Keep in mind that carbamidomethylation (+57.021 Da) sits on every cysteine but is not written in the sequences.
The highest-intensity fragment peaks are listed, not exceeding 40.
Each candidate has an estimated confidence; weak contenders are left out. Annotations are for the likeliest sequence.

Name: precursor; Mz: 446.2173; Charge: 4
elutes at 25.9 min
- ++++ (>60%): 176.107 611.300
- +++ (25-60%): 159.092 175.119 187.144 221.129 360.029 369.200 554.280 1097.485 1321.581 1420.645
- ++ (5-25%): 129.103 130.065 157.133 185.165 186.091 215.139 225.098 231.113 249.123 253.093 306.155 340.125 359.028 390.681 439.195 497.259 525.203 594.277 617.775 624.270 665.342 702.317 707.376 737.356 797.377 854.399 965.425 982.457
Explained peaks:
y1 +R	175.12
y3 +GH	369.20
y4 +Q	497.26
y5 +G	554.28
y6 +G	611.30
y6²⁺	306.16
y7 +W	797.38
y8 +G	854.40
y9 +Q	982.46
y10 +D	1097.49
y11²⁺ +H	617.78
y12 +S	1321.58
y13 +V	1420.65
b2 +FT	249.12
y6-NH3	594.28
y7-NH3²⁺	390.68
y9-NH3	965.43
y13-NH3²⁺	702.32
b2-H2O	231.11
a2	221.13
internal-TI-CO	187.14
internal-TI	215.14
internal-SH	225.10
internal-HD	253.09
internal-SHD	340.13
internal-VSHD	439.20
imm W	159.09
Peptide matches:
#1 FTIVSHDQGWGGQGHR [99%]
Chemical formula: C78H112N26O23
Calculated monoisotopic mass: 1780.8394 Da
Mass error: +0.4 ppm
Matched intensity: 74%
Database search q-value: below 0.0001
Neutral mass: 1780.840 Da
Stretches of unproven order: F1-T2, G14-H15

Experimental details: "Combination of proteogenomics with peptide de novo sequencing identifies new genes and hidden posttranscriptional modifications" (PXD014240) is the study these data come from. Origin (species): Sordaria macrospora. Recorded for this sample: strain: R19027 (wild type); genotype: wild type; genome: PRJNA391581; material: mycelium; time: 7 days; medium: BMM liquid medium; method: trypsin digestion, pH 8. Proteins were proteolysed with trypsin.